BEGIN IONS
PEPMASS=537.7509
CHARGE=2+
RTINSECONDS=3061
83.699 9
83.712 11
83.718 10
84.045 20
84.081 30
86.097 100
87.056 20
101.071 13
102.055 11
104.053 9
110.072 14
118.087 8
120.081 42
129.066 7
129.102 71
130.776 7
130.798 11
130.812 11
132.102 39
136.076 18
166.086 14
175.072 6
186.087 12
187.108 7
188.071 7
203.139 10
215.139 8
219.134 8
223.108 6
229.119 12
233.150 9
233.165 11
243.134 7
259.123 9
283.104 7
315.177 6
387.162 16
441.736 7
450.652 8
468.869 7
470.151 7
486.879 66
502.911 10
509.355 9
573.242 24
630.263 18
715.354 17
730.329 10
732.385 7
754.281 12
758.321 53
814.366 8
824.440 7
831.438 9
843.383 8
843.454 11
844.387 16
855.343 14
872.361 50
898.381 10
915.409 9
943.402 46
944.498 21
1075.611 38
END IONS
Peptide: DRDWGQNAL 99%
Monoisotopic mass: 1073.4890 Da
Share of listed intensity explained: 40%
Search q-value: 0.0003
Taxon: Homo sapiens
Order not fixed by the main ion series: D1-D3
Peak labels: 84.045 immonium Q-NH3; 86.097 immonium L/I; 87.056 immonium N; 101.071 immonium Q; 132.102 y1; 203.139 y2; 387.162 b3; 573.242 b4; 630.263 b5; 730.329 a6; 758.321 b6; 855.343 b7-NH3; 872.361 b7; 915.409 a8; 943.402 b8

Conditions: organism=Homo sapiens. Sample details: material: lung tumor tissue; clinical group: non-small cell lung carcinoma; extract: MHC class I immunoprecipitation (W6/32), eluted peptides. The analysis was done without digesting the sample with a protease. Instrument | orbitrap.